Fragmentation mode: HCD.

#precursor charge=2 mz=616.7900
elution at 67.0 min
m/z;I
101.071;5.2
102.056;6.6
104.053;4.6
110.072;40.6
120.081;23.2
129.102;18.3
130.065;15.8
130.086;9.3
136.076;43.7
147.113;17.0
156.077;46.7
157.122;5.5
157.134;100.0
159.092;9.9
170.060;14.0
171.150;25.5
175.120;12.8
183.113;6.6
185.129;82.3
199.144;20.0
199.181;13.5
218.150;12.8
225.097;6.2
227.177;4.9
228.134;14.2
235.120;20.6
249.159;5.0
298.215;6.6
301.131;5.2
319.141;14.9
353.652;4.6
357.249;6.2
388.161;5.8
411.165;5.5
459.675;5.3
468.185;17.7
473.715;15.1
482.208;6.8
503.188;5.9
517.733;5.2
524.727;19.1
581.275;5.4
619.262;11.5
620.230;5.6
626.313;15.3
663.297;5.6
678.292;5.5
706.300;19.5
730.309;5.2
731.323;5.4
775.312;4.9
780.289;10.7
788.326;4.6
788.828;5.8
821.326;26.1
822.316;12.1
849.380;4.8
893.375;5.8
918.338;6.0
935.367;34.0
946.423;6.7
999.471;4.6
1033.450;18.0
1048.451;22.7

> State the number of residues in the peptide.
Number of residues: 10.

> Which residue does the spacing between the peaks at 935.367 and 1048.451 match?
The gap is 113.084, which matches leucine or isoleucine (L/I), residue mass 113.084.

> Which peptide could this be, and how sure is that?
ALLNN(deam)SHYYH
Conf.: 99%
Close rivals: none in contention

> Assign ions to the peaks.
imm(H) at 110.072; imm(Y) at 136.076; y1 at 156.077; a2 at 157.134; b2 at 185.129; internal LL-CO at 199.181; internal SH at 225.097; internal LL at 227.177; internal LN at 228.134; b3 at 298.215; y2-H2O at 301.131; y2 at 319.141; y5^2 at 353.652; internal SHY at 388.161; y6^2 at 411.165; y7-NH3^2 at 459.675; y7^2 at 468.185; y3 at 482.208; internal N(deam)SHY at 503.188; y8^2 at 524.727; y9^2 at 581.275; y4 at 619.262; y5 at 706.300; y6 at 821.326; y7-NH3 at 918.338; y7 at 935.367; y8 at 1048.451